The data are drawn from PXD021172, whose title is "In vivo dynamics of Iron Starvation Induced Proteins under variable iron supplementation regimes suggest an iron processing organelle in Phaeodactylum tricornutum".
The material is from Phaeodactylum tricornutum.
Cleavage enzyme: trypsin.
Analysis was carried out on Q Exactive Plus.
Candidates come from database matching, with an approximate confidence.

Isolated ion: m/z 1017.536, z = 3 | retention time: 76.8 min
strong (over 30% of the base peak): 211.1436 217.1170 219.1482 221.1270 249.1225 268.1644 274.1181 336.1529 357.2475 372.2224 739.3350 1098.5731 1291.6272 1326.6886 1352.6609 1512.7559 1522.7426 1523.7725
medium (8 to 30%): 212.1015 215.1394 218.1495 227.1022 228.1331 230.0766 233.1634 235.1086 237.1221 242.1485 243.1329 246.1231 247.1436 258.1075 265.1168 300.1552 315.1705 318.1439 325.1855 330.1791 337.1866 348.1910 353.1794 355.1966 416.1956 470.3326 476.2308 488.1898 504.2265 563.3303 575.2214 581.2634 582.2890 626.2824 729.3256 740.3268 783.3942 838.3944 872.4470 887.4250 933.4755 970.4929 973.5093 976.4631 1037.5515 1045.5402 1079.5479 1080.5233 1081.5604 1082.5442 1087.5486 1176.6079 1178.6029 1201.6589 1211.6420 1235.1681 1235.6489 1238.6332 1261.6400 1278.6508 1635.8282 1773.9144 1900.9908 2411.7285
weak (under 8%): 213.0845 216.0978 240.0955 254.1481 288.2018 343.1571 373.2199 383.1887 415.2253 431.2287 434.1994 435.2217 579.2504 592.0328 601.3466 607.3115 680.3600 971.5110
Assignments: 581.2634 is y4, 739.3350 is y6, 838.3944 is y7, 1079.5479 is y9, 1352.6609 is y12, 1522.7426 is y14, 1635.8282 is y15, 1178.6029 is y22++, 1235.1681 is y23++, 247.1436 is b2, 348.1910 is b3, 582.2890 is b5, 1037.5515 is b10, 1235.6489 is b24++, 933.4755 is y8-H2O, 330.1791 is b3-H2O, 1098.5731 is b21-NH3++, 219.1482 is a2, 228.1331 is int(GLG), 242.1485 is int(AVA), 318.1439 is int(TYA-H2O), 336.1529 is int(TYA), 435.2217 is int(VTYA)
Best hit: FVTYALTAVALQHLGLGTDQLVGTYGE(cam)R [35%]